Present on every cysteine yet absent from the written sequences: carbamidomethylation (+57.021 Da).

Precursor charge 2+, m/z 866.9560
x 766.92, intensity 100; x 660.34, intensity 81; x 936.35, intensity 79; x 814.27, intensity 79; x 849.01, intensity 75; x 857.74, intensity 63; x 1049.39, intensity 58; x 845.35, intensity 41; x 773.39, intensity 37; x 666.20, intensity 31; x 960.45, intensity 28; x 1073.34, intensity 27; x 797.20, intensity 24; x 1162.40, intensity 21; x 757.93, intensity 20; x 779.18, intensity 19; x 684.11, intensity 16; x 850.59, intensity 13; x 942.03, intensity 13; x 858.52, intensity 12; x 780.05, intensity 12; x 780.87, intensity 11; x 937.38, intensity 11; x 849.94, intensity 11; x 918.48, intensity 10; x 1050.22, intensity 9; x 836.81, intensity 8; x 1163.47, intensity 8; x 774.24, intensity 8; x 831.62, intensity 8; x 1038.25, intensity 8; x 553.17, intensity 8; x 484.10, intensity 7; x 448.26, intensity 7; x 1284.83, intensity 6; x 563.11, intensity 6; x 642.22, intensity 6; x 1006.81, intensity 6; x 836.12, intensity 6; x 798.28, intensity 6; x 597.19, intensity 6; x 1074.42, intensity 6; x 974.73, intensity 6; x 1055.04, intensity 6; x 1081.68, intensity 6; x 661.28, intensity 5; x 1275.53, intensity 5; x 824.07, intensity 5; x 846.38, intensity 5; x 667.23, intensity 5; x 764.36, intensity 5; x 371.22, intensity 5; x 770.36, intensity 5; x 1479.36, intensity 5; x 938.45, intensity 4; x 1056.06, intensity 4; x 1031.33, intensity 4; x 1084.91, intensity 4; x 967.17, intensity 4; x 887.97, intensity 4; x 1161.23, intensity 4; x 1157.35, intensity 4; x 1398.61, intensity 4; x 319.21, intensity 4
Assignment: EAPCILIYIPDGHTK(+6.02) 0.99
Chemical formula: C72[13C]6H123N19O23S
Share of listed intensity explained: 64%
Cleavages seen: 9 of 14
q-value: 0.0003
Protein: Bifunctional glutamate/proline--tRNA ligase (Eprs1, Q8CGC7)
Stretches of unproven order: E1-A2, P3-C4, G12-K15
Peaks accounted for:
y4 448.26
y5 563.11
y6 660.34
y7 773.39
y8 936.35
y9 1049.39
y10 1162.40
y11 1275.53
y13++ 766.92
b6 684.11
b7 797.20
b8 960.45
b9 1073.34
y6-H2O 642.22
y9-H2O 1031.33
y13-H2O++ 757.93
b5-H2O 553.17
b6-H2O 666.20
b7-H2O 779.18
prec-H2O++ 857.74
y6 iso1 661.28
b6-H2O iso1 667.23
y7 iso1 774.24
b7-H2O iso1 780.05
b7 iso1 798.28
y8 iso1 937.38
y9 iso1 1050.22
b9 iso1 1074.42
y10 iso1 1163.47

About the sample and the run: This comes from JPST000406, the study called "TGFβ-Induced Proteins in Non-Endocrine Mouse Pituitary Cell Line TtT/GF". Sample source (organism): Mus musculus. The digesting enzyme was trypsin. Instrument used: LTQ Orbitrap. MS2 resolution: low (0.5 m/z tolerance).